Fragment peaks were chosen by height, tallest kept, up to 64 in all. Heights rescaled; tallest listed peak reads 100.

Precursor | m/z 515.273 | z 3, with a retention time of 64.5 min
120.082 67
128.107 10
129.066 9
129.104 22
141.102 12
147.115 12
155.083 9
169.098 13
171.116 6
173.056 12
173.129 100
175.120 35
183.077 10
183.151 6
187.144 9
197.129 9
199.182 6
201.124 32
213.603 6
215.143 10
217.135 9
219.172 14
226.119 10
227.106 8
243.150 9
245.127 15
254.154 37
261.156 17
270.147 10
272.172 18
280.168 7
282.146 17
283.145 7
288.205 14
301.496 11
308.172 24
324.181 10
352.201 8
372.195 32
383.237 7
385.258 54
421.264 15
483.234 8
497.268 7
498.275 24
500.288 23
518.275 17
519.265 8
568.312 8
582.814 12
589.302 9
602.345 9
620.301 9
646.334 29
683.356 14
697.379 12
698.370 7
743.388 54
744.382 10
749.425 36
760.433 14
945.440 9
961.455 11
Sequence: [+57.0215]-LHIFDFDVDPLR (0.70) or LH[+57.0215]IFDFDVDPLR (0.20)
The doubt is over which residue is modified.
Protein: Sodium-coupled monocarboxylate transporter 2 (SLC5A12, Q1EHB4); Position in protein: 223-234; Species: Homo sapiens
Annotation for the first candidate:
- imm F, 120.082
- y3, 385.258
- y1, 175.120
- b2, 308.172
- y4, 500.288
- b3, 421.264
- y2, 288.205
- b5, 683.356
- b7, 945.440
- b1, 171.116

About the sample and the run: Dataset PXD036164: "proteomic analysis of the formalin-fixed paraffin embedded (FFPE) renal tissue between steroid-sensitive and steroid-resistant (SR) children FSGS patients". The sample analysed here came from Homo sapiens. The sample: material: kidney biopsy, formalin-fixed paraffin-embedded; clinical group: focal segmental glomerulosclerosis (children). Cleavage enzyme: trypsin. MS2 spectra: HCD, acquired on Q Exactive HF.